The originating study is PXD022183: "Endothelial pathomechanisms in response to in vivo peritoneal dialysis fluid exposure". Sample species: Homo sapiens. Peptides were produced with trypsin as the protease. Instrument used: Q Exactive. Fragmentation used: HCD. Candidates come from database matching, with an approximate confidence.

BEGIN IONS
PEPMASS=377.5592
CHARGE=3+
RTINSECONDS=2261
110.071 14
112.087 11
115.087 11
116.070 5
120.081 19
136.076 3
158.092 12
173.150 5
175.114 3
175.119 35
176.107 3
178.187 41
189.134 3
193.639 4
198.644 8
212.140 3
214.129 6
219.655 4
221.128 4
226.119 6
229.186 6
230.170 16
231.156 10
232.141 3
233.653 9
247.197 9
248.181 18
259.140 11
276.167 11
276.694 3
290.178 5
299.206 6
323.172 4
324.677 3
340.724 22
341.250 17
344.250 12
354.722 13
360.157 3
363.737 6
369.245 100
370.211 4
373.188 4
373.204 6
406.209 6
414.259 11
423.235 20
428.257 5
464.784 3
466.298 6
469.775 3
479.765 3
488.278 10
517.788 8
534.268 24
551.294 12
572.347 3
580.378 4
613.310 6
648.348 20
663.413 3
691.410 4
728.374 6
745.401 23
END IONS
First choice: (+229.16)-RPPQFTR
Probability correct: 0.99
Modifications: a TMT 6/10/11-plex tag on the N-terminus; Monoisotopic mass: 1129.6559 Da; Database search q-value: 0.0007; Protein's organism: Homo sapiens; Measured neutral mass: 1129.656 Da; Specificity: one end was not made by the enzyme; Stretches of unproven order: none
Fragment ions: 112.087 immonium R-NH3 | 120.081 immonium F | 158.092 y_1-NH3 | 175.119 y_1 | 193.639 b_1²⁺ | 230.170 intact tag | 233.653 b_2-NH3²⁺ | 259.140 y_2-NH3 | 276.167 y_2 | 323.172 int(PPQ) | 324.677 y_5²⁺ | 354.722 b_4²⁺ | 373.188 int(PQF) | 373.204 y_6²⁺ | 406.209 y_3-NH3 | 423.235 y_3 | 428.257 b_5²⁺ | 466.298 b_2-NH3 | 469.775 b_6-H2O²⁺ | 534.268 y_4-NH3 | 551.294 y_4 | 580.378 b_3 | 648.348 y_5 | 691.410 b_4-NH3 | 728.374 y_6-NH3 | 745.401 y_6